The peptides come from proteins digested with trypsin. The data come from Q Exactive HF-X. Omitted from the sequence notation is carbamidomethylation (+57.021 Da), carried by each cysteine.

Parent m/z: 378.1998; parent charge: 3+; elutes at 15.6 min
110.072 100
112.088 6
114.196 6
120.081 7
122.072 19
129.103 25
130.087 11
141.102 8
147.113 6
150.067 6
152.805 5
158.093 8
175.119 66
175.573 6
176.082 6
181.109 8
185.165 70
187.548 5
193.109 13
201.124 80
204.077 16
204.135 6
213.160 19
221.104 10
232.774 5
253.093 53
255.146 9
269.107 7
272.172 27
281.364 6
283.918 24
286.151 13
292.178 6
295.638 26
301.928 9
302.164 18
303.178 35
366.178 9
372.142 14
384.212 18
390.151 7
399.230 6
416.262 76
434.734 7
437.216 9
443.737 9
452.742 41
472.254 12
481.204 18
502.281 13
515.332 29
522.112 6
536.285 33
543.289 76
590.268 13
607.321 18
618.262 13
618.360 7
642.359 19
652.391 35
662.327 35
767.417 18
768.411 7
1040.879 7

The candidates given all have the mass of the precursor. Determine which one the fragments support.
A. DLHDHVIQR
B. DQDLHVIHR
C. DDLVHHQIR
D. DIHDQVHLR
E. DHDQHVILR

Best fit: A

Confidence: almost certain
What each peak is: 110.072 -> immonium H; 201.124 -> a2; 416.262 -> y3; 185.165 -> int(VI-28); 175.119 -> y1; 253.093 -> int(HD); 452.742 -> y7^2; 303.178 -> y2; 652.391 -> y5; 515.332 -> y4; 213.160 -> int(VI); 481.204 -> b4; 384.212 -> y6^2; 767.417 -> y6; 302.164 -> y7^3; 618.262 -> b5; 590.268 -> a5; 286.151 -> y2-17; 443.737 -> y7-18^2; 366.178 -> b3; 158.093 -> y1-17; 390.151 -> int(HDH); 112.088 -> immonium R-17